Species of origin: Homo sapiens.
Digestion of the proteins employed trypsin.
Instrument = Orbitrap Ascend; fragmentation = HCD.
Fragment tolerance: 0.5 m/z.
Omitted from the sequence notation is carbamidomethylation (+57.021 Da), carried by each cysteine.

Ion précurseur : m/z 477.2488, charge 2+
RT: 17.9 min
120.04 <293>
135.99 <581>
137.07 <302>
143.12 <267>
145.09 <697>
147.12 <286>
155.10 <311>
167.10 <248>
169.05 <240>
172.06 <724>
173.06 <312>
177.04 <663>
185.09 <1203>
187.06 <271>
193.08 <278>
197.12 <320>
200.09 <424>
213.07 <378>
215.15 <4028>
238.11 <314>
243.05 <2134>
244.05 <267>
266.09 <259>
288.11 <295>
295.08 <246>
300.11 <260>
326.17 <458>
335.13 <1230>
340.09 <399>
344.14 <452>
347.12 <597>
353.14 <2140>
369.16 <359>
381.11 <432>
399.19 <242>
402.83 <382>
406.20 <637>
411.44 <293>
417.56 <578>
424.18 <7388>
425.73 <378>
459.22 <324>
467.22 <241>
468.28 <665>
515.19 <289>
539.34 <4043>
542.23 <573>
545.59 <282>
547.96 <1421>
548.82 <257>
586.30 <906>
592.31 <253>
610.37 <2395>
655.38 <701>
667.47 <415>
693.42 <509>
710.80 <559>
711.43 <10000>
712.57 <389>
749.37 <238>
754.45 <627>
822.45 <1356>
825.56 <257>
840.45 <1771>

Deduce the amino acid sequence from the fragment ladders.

The uncharged mass of the precursor at m/z 477.2488 (2+) is 952.483 Da.

The y ladder begins at 19.018 (water plus a proton) and is read from the C-terminus:
y? 185.09: +166.07 = a gap of unknown composition
y? 353.14: +168.05 = a gap that could be A + P
y? 424.18: +71.04 = A
y? 539.34: +115.16 = D
y? 610.37: +71.03 = A
y? 711.43: +101.06 = T
y? 840.45: +129.02 = E
End of the y ladder to MH+: 113.04 = L/I

b series, read from the N-terminus, starting from a proton (1.007):
b2 243.05: +242.04 = a gap that could be E + L/I, or K/Q + N
b3 344.14: +101.09 = T

Putting the steps together: LETADA{168.05}{166.07}. This is not a full sequence. Each L may be isoleucine.

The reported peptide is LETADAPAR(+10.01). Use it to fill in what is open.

- PA: calculated 168.090, observed 168.05
- R(+10.01): calculated 166.109, observed 166.07
Total: 952.485 Da calculated, 952.483 Da from the precursor.

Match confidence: secure, 99%
Fragment assignments:
- y7, 711.43
- y4, 424.18
- y5, 539.34
- a2, 215.15
- y6, 610.37
- y3, 353.14
- b2, 243.05
- y8, 840.45
- y8-18, 822.45
- y3-18, 335.13
- y1, 185.09
- y7-18, 693.42
- b3-18, 326.17
- b3, 344.14
- y7 M+1, 712.57
- y2-18, 238.11
- y6-18, 592.31
- y1-18, 167.10